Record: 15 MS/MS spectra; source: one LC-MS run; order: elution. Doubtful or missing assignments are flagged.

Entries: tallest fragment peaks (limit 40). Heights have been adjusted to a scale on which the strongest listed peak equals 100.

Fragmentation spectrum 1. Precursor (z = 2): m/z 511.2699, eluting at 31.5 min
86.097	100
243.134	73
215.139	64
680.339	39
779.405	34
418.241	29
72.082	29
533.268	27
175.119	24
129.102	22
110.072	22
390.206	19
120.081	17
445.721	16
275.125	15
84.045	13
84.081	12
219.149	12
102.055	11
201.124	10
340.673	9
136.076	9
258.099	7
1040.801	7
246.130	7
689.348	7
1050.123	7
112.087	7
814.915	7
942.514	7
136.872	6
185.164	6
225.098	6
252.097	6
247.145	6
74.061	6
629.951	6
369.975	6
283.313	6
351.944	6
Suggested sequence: LEVFDKDR
Match probability: 99%
Ions assigned:
ion	m/z
imm L/I	86.097
b2	243.134
a2	215.139
y5	680.339
y6	779.405
y3	418.241
imm V	72.082
y4	533.268
y1	175.119
y6++	390.206
imm F	120.081
y7-H2O++	445.721
imm E-H2O	84.045
imm K-NH3	84.081
internal-VF-CO	219.149
imm E	102.055
y5++	340.673
imm R-NH3	112.087
internal-VF	247.145

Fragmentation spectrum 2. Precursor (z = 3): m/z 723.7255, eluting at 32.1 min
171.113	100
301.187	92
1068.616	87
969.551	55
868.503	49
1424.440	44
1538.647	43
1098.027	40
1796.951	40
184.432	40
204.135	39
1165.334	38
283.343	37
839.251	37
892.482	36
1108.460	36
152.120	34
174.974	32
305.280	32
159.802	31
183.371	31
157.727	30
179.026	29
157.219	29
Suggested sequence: VAAQQSATGTSVVTVRPSQPGK
Match probability: 90%
Ions assigned:
ion	m/z
b2	171.113
y3	301.187
y10	1068.616
y9	969.551
y8	868.503
y2	204.135

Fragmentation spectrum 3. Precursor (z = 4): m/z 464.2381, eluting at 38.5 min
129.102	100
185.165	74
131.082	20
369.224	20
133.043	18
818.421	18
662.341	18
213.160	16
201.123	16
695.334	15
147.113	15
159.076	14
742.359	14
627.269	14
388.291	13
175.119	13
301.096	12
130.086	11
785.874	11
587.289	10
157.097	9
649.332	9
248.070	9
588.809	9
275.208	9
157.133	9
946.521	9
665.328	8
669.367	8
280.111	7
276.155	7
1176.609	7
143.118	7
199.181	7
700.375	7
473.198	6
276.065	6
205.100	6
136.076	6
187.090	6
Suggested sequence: VIASC(+57.02)FTEKGEEDLKK
Match probability: 99%
Ions assigned:
ion	m/z
y1-H2O	129.102
a2	185.165
imm C(cam)	133.043
y7	818.421
y11++	662.341
b2	213.160
y1	147.113
y12++	742.359
y3	388.291
y1-NH3	130.086
y13++	785.874
y10++	588.809
y2	275.208
y8	946.521
y10	1176.609

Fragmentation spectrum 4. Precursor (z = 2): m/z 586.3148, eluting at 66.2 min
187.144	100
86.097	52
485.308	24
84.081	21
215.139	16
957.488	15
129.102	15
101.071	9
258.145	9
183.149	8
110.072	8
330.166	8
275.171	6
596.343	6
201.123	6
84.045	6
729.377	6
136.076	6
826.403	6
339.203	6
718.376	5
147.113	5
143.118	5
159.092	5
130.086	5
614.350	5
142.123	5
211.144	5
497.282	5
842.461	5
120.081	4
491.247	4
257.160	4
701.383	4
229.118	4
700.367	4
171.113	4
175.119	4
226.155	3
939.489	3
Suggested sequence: TIDLDEPLQK
Match probability: 99%
Ions assigned:
ion	m/z
a2	187.144
imm L/I	86.097
y4	485.308
imm K-NH3	84.081
b2	215.139
y8	957.488
y1-H2O	129.102
imm Q	101.071
y2-NH3	258.145
internal-PL-CO	183.149
b3	330.166
y2	275.171
y5-H2O	596.343
internal-ID-CO	201.123
imm E-H2O	84.045
y6	729.377
internal-PLQ	339.203
y1	147.113
y1-NH3	130.086
y5	614.350
internal-PL	211.144
y7	842.461
y2-H2O	257.160
internal-ID	229.118

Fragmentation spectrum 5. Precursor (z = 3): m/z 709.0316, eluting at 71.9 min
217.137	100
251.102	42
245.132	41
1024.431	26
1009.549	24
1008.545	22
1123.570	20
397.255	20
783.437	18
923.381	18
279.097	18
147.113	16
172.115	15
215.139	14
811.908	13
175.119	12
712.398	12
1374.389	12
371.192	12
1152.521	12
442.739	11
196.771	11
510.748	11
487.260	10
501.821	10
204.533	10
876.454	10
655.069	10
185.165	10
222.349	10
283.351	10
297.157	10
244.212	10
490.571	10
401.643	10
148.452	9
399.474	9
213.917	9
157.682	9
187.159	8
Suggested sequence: MILEQMQKDPQALSDHLK
Match probability: 90%
Ions assigned:
ion	m/z
a2	217.137
b2	245.132
y9 M+1	1009.549
y9	1008.545
y10	1123.570
y3	397.255
y7	783.437
y1	147.113
y6	712.398
internal-LEQ	371.192
b4	487.260
internal-PQA	297.157

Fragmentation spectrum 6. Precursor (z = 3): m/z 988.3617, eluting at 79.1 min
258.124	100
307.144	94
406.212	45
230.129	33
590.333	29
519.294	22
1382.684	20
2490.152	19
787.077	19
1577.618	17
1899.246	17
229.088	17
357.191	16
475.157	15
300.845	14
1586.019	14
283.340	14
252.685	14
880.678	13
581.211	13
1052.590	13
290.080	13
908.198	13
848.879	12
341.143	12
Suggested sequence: AWVC(+57.02)DGDSDC(+57.02)EDNSDEDNC(+57.02)EALVC(+57.02)K
Match probability: 90%
Ions assigned:
ion	m/z
b2	258.124
y2	307.144
y3	406.212
a2	230.129
y5	590.333
y4	519.294
b3	357.191
internal-C(+57.02)E	290.080

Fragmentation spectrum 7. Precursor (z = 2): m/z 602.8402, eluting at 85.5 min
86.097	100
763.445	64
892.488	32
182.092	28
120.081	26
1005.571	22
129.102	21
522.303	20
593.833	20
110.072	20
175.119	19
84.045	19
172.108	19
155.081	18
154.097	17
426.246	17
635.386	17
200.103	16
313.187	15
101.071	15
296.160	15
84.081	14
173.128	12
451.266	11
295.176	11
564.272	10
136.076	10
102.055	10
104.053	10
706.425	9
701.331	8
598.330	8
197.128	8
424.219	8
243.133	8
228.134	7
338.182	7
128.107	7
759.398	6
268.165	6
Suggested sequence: QALEGALALYR
Match probability: 99%
Ions assigned:
ion	m/z
imm L/I	86.097
y7	763.445
y8	892.488
b2-H2O	182.092
y9	1005.571
y4	522.303
parent-H2O++	593.833
y1	175.119
imm E-H2O	84.045
a2	172.108
y5	635.386
b2	200.103
b3	313.187
a1	101.071
b3-NH3	296.160
y3	451.266
b3-H2O	295.176
imm Y	136.076
imm E	102.055
y6	706.425
b4-H2O	424.219
internal-LE	243.133
y2	338.182

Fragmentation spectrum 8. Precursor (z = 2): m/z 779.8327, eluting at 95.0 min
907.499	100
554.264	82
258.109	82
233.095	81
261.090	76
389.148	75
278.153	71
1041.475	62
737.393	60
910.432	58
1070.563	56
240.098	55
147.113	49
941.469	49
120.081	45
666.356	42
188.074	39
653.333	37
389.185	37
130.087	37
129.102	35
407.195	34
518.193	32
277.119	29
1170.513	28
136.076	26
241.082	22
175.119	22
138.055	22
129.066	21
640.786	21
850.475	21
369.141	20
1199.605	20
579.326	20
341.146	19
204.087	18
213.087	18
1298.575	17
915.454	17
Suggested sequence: MEQEMEQVFEMK
Match probability: 99%
Ions assigned:
ion	m/z
y4	554.264
internal-EQ	258.109
a2	233.095
b2	261.090
b3	389.148
y2	278.153
y8	1041.475
y7	910.432
internal-EQ-H2O	240.098
y1	147.113
imm F	120.081
y5	653.333
y3-H2O	389.185
y1-NH3	130.087
y1-H2O	129.102
y3	407.195
b4	518.193
internal-FE	277.119
y9	1170.513
y10-H2O++	640.786
y10	1298.575

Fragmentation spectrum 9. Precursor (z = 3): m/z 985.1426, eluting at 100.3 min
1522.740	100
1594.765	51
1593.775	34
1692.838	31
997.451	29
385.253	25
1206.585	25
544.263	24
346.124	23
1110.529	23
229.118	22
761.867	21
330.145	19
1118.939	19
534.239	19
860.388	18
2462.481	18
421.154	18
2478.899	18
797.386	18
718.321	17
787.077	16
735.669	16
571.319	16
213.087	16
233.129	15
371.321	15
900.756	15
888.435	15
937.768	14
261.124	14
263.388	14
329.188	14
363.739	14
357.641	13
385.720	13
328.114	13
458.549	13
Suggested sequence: VVETDPSPYC(+57.02)IVAPDTVIHC(+57.02)EGEPIR
Match probability: 90%
Ions assigned:
ion	m/z
y13	1522.740
y14 M+1	1594.765
y14	1593.775
y15	1692.838
y8	997.451
y3	385.253
b5	544.263
internal-ETD	346.124
y9	1110.529
internal-VE	229.118
y13++	761.867
internal-PYC(+57.02)I	534.239
y7	860.388
internal-PYC(+57.02)	421.154
y14++	797.386
internal-PSPYC(+57.02)I	718.321
y5	571.319
internal-DP	213.087
internal-PY-CO	233.129
internal-PY	261.124
internal-ETD-H2O	328.114

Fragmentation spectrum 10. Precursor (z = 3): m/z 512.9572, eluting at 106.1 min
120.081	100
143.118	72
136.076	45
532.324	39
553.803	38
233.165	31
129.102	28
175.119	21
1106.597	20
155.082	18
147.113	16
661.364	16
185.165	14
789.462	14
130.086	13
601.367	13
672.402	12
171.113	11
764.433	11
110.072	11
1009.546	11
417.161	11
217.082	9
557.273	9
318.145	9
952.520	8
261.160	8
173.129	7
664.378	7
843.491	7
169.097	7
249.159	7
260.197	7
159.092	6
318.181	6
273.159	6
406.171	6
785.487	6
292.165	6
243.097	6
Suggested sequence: GLFLPGYKEPLFR
Match probability: 99%
Ions assigned:
ion	m/z
imm F	120.081
a2	143.118
imm Y	136.076
y4	532.324
y9++	553.803
internal-LF-CO	233.165
y1	175.119
y9	1106.597
internal-PG	155.082
y5	661.364
y6	789.462
b2	171.113
y8	1009.546
internal-PGY	318.145
y7	952.520
internal-LF	261.160
b3	318.181
internal-YK	292.165

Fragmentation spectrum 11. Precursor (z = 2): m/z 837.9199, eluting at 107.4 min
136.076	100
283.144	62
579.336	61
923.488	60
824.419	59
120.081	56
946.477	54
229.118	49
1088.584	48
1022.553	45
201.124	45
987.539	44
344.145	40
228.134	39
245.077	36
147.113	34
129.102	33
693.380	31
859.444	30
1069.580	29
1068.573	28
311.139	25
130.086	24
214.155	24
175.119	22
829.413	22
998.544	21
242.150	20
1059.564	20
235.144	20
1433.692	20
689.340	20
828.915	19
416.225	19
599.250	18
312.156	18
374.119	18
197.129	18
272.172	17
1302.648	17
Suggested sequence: QLMNELSGLC(+57.02)LGSPR
Match probability: 99%
Ions assigned:
ion	m/z
y9	946.477
y8	859.444
a2	214.155
y1	175.119
parent-NH3++	829.413
b2	242.150
y10	1059.564
y13	1433.692
y6	689.340
parent-H2O++	828.915
y4	416.225
b5-NH3	599.250
y2	272.172
y12	1302.648

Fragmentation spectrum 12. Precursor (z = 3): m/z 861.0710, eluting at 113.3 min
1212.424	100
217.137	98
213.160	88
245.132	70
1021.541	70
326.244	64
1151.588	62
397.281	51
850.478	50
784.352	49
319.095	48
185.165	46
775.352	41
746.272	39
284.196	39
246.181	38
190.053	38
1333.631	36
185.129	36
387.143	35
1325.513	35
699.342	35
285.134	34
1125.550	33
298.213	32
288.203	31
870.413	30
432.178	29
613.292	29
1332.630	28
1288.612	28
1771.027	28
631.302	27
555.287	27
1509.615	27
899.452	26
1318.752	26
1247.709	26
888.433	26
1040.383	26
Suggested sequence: LMISDSELSDEFSLDTVGSHGDVK
Match probability: 60%
Ions assigned:
ion	m/z
a2	217.137
b2	245.132
y2	246.181
y7	699.342
y5	555.287
y9	899.452

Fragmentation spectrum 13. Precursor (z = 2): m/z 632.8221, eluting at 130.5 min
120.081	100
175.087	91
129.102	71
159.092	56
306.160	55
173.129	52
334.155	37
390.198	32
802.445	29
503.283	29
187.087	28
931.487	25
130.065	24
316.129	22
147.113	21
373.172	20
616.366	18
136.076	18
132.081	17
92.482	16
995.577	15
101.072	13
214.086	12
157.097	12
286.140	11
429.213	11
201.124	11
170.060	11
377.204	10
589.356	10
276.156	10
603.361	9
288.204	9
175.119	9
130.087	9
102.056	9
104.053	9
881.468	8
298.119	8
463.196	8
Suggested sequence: FWEWLINEK
Match probability: 99%
Ions assigned:
ion	m/z
imm F	120.081
y1-H2O	129.102
imm W	159.092
a2	306.160
b2	334.155
y3	390.198
y6	802.445
y4	503.283
y7	931.487
internal-WE	316.129
y1	147.113
y3-NH3	373.172
y5	616.366
internal-EWL	429.213
y2	276.156
y1-NH3	130.087
imm E	102.056
internal-WE-H2O	298.119
b3	463.196

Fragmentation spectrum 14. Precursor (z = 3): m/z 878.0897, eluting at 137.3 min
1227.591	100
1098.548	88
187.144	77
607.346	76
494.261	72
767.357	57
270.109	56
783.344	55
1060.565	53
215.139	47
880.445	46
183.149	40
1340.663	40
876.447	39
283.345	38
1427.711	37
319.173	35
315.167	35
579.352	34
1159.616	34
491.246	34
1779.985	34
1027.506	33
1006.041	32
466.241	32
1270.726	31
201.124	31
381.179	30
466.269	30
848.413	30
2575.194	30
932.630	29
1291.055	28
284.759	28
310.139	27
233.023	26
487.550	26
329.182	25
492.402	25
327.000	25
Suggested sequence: LPPDAIPGDLALQQC(+57.02)M(+15.99)LGMEFSGR
Match probability: 90%
Ions assigned:
ion	m/z
b6	607.346
b5	494.261
internal-PGD	270.109
y7	783.344
b11	1060.565
a2	183.149
b9	876.447
y3	319.173
a6	579.352
y4	466.241
internal-PPDA	381.179
a5	466.269
internal-PPD	310.139
Likely co-fragmented peptide: TLNSLEAFIFETQDK/2 at m/z 878.45, with b2 215.139, b3 329.182, y4 491.246, y6 767.357, y7 880.445, y8 1027.506, y9 1098.548, y10 1227.591, y12 1427.711

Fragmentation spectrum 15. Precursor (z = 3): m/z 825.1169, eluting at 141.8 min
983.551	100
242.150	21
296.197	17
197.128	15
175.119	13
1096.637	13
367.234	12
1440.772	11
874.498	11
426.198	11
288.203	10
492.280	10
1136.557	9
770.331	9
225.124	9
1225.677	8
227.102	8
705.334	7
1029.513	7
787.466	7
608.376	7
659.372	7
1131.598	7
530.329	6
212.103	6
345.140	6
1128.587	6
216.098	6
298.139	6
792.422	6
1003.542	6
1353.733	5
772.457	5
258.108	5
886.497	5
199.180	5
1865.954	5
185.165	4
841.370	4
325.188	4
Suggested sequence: LQPVVAPEAQSQEIPNLEELLR
Match probability: 99%
Ions assigned:
ion	m/z
y8	983.551
b2	242.150
internal-PVV	296.197
internal-PV	197.128
y1	175.119
y9	1096.637
internal-PVVA	367.234
y12	1440.772
internal-PEAQ	426.198
y2	288.203
y8++	492.280
b2-NH3	225.124
y10	1225.677
internal-PE	227.102
b6	608.376
y5	659.372
y4	530.329
internal-PN	212.103
internal-SQE	345.140
internal-QS	216.098
internal-APE	298.139
y11	1353.733
y6	772.457
internal-QE	258.108
y7	886.497
y16	1865.954
internal-QPV	325.188

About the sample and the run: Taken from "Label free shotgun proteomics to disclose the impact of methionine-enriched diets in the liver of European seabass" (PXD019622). Organism: Dicentrarchus labrax. Sample conditions: material: liver; time: 85 days of feeding. The protease here was trypsin. The experiment used Q Exactive as its mass spectrometer.